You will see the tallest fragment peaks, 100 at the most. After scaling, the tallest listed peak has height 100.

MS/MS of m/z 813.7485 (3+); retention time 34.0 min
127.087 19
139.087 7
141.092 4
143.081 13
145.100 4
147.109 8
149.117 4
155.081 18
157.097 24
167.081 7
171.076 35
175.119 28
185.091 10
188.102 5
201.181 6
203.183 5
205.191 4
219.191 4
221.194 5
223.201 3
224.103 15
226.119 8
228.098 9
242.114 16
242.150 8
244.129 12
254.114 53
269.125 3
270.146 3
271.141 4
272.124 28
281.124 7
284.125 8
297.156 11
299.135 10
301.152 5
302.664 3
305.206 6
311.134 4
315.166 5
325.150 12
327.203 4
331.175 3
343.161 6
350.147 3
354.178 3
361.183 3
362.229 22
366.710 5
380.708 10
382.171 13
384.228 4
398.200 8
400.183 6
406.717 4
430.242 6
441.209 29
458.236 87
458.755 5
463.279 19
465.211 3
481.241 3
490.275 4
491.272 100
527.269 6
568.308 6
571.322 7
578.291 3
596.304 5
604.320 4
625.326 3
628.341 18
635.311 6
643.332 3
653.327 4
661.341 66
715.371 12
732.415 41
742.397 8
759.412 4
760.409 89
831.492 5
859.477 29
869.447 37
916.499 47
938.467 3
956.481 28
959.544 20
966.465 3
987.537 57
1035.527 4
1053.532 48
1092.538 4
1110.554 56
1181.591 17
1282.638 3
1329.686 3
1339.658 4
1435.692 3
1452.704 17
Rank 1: (itraq8)-GEP(ox)GVVGAP(ox)GTAGPSGPSGLPGER (fairly confident)
Modified residues: an iTRAQ 8-plex tag on the N-terminus, oxidation on P3 and oxidation on P9; Mass error: -4.4 ppm; Intensity explained: 82%
Fragment ions: 127.09 [int(GP-CO)] | 143.08 [int(P(ox)G-CO)] | 155.08 [int(GP)] | 157.10 [int(GV)] | 171.08 [int(P(ox)G)] | 175.12 [y1] | 185.09 [int(AP(ox))] | 226.12 [int(AGP)] | 242.11 [int(GAP(ox))] | 254.11 [int(P(ox)GT-H2O)] | 270.15 [int(P(ox)GV)] | 272.12 [int(P(ox)GT)] | 284.13 [int(PGE)] | 299.14 [int(GAP(ox)G)] | 327.20 [int(VVGA)] | 343.16 [int(AP(ox)GT)] | 361.18 [y3] | 362.23 [b1] | 398.20 [y8-NH3++] | 400.18 [int(P(ox)GTAG)] | 406.72 [y8++] | 441.21 [y4-NH3] | 458.24 [y4] | 463.28 [a2] | 491.27 [b2] | 527.27 [y11++] | 571.32 [y5] | 604.32 [b3] | 628.34 [y6] | 643.33 [b4-H2O] | 661.34 [b4] | 715.37 [y7] | 732.42 [a5] | 742.40 [b5-H2O] | 760.41 [b5] | 831.49 [a6] | 859.48 [b6] | 869.45 [y9] | 916.50 [b7] | 938.47 [y10-H2O] | 956.48 [y10] | 959.54 [a8] | 966.47 [y22-NH3++] | 987.54 [b8] | 1035.53 [y11-H2O] | 1053.53 [y11] | 1092.54 [y12-H2O] | 1110.55 [y12] | 1181.59 [y13] | 1282.64 [y14] | 1329.69 [b12] | 1339.66 [y15] | 1435.69 [y16-NH3] | 1452.70 [y16]

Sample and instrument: The sample was sourced from Capra hircus. The sample: strain: Anhui white goat; material: ovary; itraq mix: prepubertal and pubertal ovaries. The protease used was trypsin. Tandem mass spectra were obtained on Q Exactive HF.